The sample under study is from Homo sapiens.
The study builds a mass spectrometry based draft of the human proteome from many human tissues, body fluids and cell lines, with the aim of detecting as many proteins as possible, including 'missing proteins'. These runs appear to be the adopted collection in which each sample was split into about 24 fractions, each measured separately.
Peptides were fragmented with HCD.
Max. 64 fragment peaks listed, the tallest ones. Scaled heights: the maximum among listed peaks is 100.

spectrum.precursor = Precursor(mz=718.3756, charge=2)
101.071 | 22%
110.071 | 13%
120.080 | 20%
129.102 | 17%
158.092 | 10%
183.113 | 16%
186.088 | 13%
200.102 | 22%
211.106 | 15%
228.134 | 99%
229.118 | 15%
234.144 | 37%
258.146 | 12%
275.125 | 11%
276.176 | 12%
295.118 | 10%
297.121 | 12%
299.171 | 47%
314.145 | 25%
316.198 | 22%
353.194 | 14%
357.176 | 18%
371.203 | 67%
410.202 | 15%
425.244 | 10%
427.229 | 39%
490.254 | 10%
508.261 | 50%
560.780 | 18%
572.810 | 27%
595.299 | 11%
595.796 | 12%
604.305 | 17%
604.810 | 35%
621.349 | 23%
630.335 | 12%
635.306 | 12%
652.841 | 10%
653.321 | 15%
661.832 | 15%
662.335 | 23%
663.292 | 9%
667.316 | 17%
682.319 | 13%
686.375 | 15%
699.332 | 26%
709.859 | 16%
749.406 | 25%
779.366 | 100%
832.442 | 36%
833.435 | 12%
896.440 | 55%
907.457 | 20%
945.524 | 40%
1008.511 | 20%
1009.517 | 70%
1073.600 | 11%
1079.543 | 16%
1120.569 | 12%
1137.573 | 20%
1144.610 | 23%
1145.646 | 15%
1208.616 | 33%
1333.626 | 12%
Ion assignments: b(2) = 228.134; y(8) = 1009.517; y(3) = 371.203; y(7) = 896.440; y(4) = 508.261; b(3) = 299.171; y(8)-CH4SO = 945.524; b(4) = 427.229; y(2) = 234.144; y(7)-CH4SO = 832.442; y(10)++ = 604.810; y(10) = 1208.616; y(10)-CH4SO++ = 572.810; y(6) = 749.406; internal-NAQ = 314.145; y(11)++ M+1 = 662.335; y(5) = 621.349; Q immonium = 101.071; internal-AQ = 200.102; y(9) = 1137.573; y(9)-NH3++ = 560.780; y(1)-H2O = 129.102; precursor-NH3++ = 709.859; b(4)-NH3 = 410.202; precursor-CH4SO++ = 686.375; y(11)++ = 661.832; b(2)-NH3 = 211.106; y(11)-NH3++ = 653.321; y(3)-H2O = 353.194; internal-NA = 186.088; H immonium = 110.071; internal-HH = 275.125; y(4)-H2O = 490.254; internal-NA-CO = 158.092
Proposed sequence: INAQIM(+15.99)QLHHSK [high]
Mass error: -2.5 ppm | Protein match: Superoxide dismutase [Mn], mitochondrial (SOD2, P04179) | Species: Homo sapiens | Order taken from the database: S11-K12